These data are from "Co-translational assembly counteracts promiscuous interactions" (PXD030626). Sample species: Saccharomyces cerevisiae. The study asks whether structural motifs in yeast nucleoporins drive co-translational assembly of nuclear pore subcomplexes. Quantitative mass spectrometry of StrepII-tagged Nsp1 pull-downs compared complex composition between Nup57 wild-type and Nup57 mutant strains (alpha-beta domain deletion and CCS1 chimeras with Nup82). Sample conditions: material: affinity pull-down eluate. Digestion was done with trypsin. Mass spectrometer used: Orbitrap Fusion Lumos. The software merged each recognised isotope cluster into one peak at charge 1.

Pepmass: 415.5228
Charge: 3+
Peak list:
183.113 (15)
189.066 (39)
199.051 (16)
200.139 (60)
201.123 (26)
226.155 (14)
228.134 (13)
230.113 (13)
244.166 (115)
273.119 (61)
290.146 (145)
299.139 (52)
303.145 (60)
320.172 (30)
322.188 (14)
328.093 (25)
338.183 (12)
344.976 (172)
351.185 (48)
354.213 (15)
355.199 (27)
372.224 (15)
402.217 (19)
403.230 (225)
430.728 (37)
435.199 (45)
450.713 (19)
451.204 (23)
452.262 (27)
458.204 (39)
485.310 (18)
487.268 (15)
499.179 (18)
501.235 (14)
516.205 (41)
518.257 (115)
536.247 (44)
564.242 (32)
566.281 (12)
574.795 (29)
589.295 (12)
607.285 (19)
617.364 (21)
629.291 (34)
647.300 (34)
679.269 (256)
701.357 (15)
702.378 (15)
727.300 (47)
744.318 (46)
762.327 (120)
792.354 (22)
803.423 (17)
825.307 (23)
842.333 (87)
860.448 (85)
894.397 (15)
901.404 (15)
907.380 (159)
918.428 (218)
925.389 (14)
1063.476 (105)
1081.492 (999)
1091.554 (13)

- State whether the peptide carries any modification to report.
  No modifications to list.

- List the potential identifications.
  YYRDEDIDR
ID confidence: 99%
Alternative assignments: n/a

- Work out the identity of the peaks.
  y2-NH3: 273.119
y2: 290.146
a2: 299.139
YR internal: 320.172
y3: 403.230
YRD internal: 435.199
y7-H2O^2+: 450.713
y7-NH3^2+: 451.204
y4-NH3: 501.235
RDED internal: 516.205
y4: 518.257
YRDE internal: 564.242
y5-H2O: 629.291
y5: 647.300
b5: 727.300
y6-H2O: 744.318
y6: 762.327
b6-NH3: 825.307
b6: 842.333
y7-NH3: 901.404
y7: 918.428
y8-H2O: 1063.476
y8: 1081.492

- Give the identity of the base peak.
  m/z 1081.492 is identified as y8, representing the last 8 residues (YRDEDIDR), charge 1+.